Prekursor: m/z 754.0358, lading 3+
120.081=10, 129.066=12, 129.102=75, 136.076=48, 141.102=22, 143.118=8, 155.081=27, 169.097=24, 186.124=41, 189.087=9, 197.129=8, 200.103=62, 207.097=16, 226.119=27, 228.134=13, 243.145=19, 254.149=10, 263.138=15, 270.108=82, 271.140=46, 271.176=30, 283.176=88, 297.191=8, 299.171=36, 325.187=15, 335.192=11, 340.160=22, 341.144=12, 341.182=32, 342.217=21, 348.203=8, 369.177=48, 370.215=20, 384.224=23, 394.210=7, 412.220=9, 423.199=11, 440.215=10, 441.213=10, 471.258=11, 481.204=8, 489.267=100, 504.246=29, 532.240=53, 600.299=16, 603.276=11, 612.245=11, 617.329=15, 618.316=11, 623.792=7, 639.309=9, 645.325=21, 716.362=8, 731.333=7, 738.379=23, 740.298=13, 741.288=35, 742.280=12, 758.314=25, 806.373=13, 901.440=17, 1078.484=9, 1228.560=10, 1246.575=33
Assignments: 207.097 y2 +TS; 335.192 y3 +K; 489.267 y5 +PG; 806.373 y8 +GME; 1078.484 y11 +GNT; 1246.575 y13 +PA; 623.792 y13++; 129.066 b2 +AG; 200.103 b3 +A; 299.171 b4 +V; 639.309 b8; 738.379 b9 +V; 901.440 b10 +Y; 189.087 y2-H2O; 471.258 y5-H2O; 600.299 y6-H2O; 731.333 y7-H2O; 1228.560 y13-H2O; 271.176 a4; 226.119 int APG; 228.134 int GAV; 270.108 int PGD; 283.176 int PGK; 325.187 int VAPG; 340.160 int PAGN; 341.144 int APGD; 369.177 int PGDV; 384.224 int PGKT; 412.220 int EPGK; 441.213 int PAGNT; 532.240 int PGDVY; 645.325 int PGDVYI; 136.076 imm(Y)
Match: AGAVAPGDVYIPAGNTGMEPGKTS (almost certain)
PTMs: none | Calculated monoisotopic mass: 2259.0841 Da | Precursor mass error: +0.6 ppm | Explained intensity: 60% | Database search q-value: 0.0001 | Precursor neutral mass: 2259.086 Da | Peptide ends: one end was not made by the enzyme | Order taken from the database: A1-G2, A5-D8, P12-A13, G14-T16, G17-E19, P20-G21, T23-S24

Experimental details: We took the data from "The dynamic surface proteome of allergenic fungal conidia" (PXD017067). Recorded for this sample: organism: Alternaria alternata; material: resting conidia. The proteins underwent trypsin digestion. Analysis was carried out on Q Exactive.